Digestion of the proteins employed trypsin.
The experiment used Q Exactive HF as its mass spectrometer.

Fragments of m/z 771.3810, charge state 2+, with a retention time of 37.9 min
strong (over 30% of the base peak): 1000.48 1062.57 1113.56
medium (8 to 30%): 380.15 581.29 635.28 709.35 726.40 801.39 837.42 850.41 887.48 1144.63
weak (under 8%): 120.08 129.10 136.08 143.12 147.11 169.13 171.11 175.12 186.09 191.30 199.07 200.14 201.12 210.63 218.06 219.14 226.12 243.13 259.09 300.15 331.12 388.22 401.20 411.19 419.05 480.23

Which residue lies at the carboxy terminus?
Arginine, symbol R.

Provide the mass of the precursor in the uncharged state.
It is 1540.747 Da, since (m/z − 1.00728) × 2 gives that value.

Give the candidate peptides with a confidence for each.
GLEELYQQYKDR, 99%

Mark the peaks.
136.08 → imm. Y
143.12 → a(2)
171.11 → b(2)
175.12 → y(1)
243.13 → LE internal
259.09 → EE internal
300.15 → b(3)
837.42 → y(6)
1000.48 → y(7)
1113.56 → y(8)

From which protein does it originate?
Glutathione peroxidase-like peroxiredoxin GPX5 (GPX5, O22448), residues 46 to 57.

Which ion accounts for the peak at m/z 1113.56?
The peak at m/z 1113.56 is the ion y(8), which here means the last 8 residues (LYQQYKDR), charge 1+.

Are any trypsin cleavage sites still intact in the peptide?
1 in total, after K10.